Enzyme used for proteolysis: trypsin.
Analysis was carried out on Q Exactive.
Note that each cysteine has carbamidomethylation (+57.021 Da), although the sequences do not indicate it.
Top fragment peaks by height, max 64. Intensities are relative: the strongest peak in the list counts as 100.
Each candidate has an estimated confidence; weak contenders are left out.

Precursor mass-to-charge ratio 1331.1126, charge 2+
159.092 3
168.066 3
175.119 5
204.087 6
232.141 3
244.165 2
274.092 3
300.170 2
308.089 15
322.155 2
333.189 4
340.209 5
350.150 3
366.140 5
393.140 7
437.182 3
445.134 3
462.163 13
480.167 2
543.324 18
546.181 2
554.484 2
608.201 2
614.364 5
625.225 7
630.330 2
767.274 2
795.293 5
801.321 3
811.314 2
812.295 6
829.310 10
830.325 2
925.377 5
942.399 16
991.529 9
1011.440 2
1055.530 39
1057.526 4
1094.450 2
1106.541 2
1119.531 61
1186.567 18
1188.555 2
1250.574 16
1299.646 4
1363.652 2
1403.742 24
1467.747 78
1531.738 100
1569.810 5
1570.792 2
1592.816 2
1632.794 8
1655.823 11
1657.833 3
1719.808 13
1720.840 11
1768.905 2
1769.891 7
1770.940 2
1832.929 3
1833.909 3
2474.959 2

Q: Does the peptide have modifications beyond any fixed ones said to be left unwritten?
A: Yep: oxidation on M15 and oxidation on M17.

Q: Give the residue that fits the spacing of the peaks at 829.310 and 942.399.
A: The distance between the peaks is 113.089, which fits the residue mass of leucine or isoleucine (L/I), 113.084.

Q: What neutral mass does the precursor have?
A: Result 2660.211 Da; calc: (m/z − 1.00728) × 2.

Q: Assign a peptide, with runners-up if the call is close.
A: NDYSYWLSTPALMPM(+15.99)NM(+15.99)APITGR
Match confidence: 99%
Could also be: none

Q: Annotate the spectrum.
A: 175.119 (y1) | 232.141 (y2) | 333.189 (y3) | 543.324 (y5) | 614.364 (y6) | 1119.531 (y10) | 1250.574 (y11) | 1363.652 (y12) | 1531.738 (y14) | 1632.794 (y15) | 1719.808 (y16) | 1832.929 (y17) | 393.140 (b3) | 480.167 (b4) | 829.310 (b6) | 942.399 (b7) | 1055.530 (y10-CH4SO) | 1186.567 (y11-CH4SO) | 1299.646 (y12-CH4SO) | 1467.747 (y14-CH4SO) | 1655.823 (y16-CH4SO) | 1768.905 (y17-CH4SO) | 462.163 (b4-H2O) | 625.225 (b5-H2O) | 811.314 (b6-H2O) | 812.295 (b6-NH3) | 925.377 (b7-NH3) | 801.321 (a6) | 300.170 (internal-WL) | 322.155 (internal-YW-CO) | 350.150 (internal-YW) | 437.182 (internal-SYW) | 159.092 (immonium W)

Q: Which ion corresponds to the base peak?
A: The ion observed at m/z 1531.738 is y14. It represents the last 14 residues (PALMPMNMAPITGR), charge 1+.

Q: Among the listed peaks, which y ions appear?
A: y1, y2, y3, y5, y6, y10, y11, y12, y14, y15, y16 and y17.

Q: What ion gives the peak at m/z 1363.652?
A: The identity of the m/z 1363.652 peak is y12: the last 12 residues (LMPMNMAPITGR), charge 1+.